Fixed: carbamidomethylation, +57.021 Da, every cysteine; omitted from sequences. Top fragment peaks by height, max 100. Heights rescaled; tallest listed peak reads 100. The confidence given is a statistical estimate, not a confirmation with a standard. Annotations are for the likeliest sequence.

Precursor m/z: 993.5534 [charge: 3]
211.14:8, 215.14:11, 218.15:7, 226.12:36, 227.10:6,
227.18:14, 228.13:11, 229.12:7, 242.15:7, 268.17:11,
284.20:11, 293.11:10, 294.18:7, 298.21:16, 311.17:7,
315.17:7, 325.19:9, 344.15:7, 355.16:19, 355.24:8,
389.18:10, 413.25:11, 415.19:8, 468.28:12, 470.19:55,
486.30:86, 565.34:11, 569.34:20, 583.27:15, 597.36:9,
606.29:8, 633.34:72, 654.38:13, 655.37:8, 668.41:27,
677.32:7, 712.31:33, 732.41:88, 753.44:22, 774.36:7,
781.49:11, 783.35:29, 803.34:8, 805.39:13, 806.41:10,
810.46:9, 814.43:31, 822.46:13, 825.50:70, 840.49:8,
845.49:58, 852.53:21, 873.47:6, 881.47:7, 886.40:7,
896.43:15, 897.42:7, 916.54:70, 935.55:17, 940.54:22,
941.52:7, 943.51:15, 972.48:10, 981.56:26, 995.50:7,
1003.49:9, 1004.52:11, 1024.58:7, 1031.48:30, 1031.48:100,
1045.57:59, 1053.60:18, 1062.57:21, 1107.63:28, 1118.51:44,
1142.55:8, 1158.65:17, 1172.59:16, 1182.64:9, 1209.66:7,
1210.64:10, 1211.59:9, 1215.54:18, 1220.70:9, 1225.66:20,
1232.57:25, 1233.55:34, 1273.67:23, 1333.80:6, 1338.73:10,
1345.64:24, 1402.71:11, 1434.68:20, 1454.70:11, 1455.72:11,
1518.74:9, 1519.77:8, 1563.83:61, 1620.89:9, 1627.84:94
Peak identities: b2 = 227.18, int. AGV = 228.13, int. LAV = 284.20, b3 = 298.21, int. AGVS = 315.17, int. PQE = 355.16, int. PQED = 470.19, y4 = 486.30, y5-CH4SO = 569.34, int. PQEDL = 583.27, b6 = 597.36, y5 = 633.34, b7 = 654.38, y6-CH4SO = 668.41, y6 = 732.41, b8 = 753.44, y7-CH4SO = 781.49, y14++ = 814.43, b9-H2O = 822.46, b9 = 840.49, y7 = 845.49, y8-CH4SO = 852.53, y8 = 916.54, b10-H2O = 935.55, y9 = 1045.57, b12-H2O = 1107.63, y10 = 1158.65, y22-H2O++ = 1182.64, b13-H2O = 1220.70, y11 = 1273.67, b14-H2O = 1333.80, y12-CH4SO = 1338.73, y12 = 1402.71, y14-CH4SO = 1563.83, y14 = 1627.84
Leading candidate: LLAVEAGVSIATLLPQEDLEALVM[Oxidation]PTLR
Estimated confidence: confident, 99%
Elemental formula: C133H228N32O42S
Theoretical neutral mass: 2977.6410 Da
Precursor error: -0.9 ppm
Share of listed intensity explained: 51%
Residues whose order the peaks leave open: V4-A6, I10-L14, P15-Q16, P25-R28

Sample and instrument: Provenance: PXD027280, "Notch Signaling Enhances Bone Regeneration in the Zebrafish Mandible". The origin of the sample is Danio rerio. Sample conditions: material: regenerating mandible tissue. For digestion, trypsin was used. Measurements were performed with Q Exactive HF as the instrument. Charge deconvolution was applied to those fragments whose charge was readable.